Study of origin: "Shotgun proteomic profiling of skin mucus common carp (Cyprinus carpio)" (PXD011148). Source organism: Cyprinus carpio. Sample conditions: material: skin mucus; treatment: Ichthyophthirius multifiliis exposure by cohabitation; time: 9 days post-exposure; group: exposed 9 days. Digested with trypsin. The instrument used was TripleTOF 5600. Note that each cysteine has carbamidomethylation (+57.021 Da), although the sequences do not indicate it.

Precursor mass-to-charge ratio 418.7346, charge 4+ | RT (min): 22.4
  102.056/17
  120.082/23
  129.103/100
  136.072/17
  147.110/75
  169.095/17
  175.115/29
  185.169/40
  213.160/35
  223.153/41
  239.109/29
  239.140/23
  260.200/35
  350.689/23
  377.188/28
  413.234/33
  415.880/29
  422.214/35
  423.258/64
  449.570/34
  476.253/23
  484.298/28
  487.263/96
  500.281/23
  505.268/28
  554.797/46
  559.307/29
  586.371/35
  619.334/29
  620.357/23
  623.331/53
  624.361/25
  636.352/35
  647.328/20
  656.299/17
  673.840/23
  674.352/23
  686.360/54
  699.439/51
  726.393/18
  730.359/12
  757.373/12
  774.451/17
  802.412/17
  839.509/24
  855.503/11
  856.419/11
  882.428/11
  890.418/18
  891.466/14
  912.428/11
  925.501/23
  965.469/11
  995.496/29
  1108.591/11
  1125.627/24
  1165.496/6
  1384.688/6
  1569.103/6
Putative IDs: {"LVLTHLTHAHEVSSK": "99%"}
Molecular formula: C74H122N22O22; Monoisotopic mass: 1670.9104 Da; Precursor error: -0.7 ppm; Share of listed intensity explained: 39%; Cleavages seen: 8 of 14; Species: Cyprinus carpio; Order taken from the database: L1-V2, T7-H8, H10-S14
Labelled peaks: 147.110 y(1) | 686.360 y(6) | 757.373 y(7) | 995.496 y(9) | 1108.591 y(10) | 554.797 y(10)++ | 623.331 y(11)++ | 415.880 y(11)+++ | 673.840 y(12)++ | 449.570 y(12)+++ | 487.263 y(13)+++ | 213.160 b(2) | 129.103 y(1)-H2O | 185.169 a(2) | 102.056 Imm-E